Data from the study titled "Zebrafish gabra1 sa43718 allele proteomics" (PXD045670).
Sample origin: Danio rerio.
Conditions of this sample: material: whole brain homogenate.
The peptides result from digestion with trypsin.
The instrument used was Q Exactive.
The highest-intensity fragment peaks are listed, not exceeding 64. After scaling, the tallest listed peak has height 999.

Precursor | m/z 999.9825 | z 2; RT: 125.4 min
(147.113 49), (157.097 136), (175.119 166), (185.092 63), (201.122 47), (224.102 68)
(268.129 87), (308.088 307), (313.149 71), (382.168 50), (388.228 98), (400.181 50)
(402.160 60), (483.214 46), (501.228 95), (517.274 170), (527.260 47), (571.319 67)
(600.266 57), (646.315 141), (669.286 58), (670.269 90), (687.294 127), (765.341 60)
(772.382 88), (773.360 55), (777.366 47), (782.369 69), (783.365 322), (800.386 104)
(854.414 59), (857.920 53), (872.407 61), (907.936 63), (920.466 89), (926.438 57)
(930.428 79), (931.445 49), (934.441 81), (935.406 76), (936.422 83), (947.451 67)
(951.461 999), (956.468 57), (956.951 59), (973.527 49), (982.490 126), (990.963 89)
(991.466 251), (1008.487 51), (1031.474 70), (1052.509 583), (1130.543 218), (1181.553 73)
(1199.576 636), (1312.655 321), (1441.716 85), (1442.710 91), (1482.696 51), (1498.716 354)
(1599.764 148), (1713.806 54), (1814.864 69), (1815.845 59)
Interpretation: SPTNTGELFTPAHEENVR
How sure: 0.99
Elemental formula: C85H131N25O31
Monoisotopic mass: 1997.9443 Da
Mass error: +3.1 ppm
Intensity explained: 78%
Cleavages seen: 16 of 17
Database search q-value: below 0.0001
Protein: Mapk-regulated corepressor-interacting protein 1 (mcrip1, Q0P4B9)
Position in protein: 20-37
Fragment matches: a2 = 157.10, y1 = 175.12, b2 = 185.09, b3-H2O = 268.13, internal PTN = 313.15, b4-H2O = 382.17, y3 = 388.23, b4 = 400.18, internal NTGE = 402.16, b5-H2O = 483.21, b5 = 501.23, y4 = 517.27, internal PTNTGE = 600.27, y5 = 646.32, b7-H2O = 669.29, b7-NH3 = 670.27, b7 = 687.29, a8 = 772.38, b8-H2O = 782.37, y6 = 783.37, b8 = 800.39, y7 = 854.41, y16(2+) = 907.94, b9-NH3 = 930.43, y8-NH3 = 934.44, b9 = 947.45, y8 = 951.46, y17(2+) = 956.47, parent-H2O(2+) = 990.96, parent-NH3(2+) = 991.47, b10-NH3 = 1031.47, y9 = 1052.51, y10-H2O = 1181.55, y10 = 1199.58, y11 = 1312.66, y12 = 1441.72, y12 13C = 1442.71, b14 = 1482.70, y13 = 1498.72, y14 = 1599.76, y15 = 1713.81, y16 = 1814.86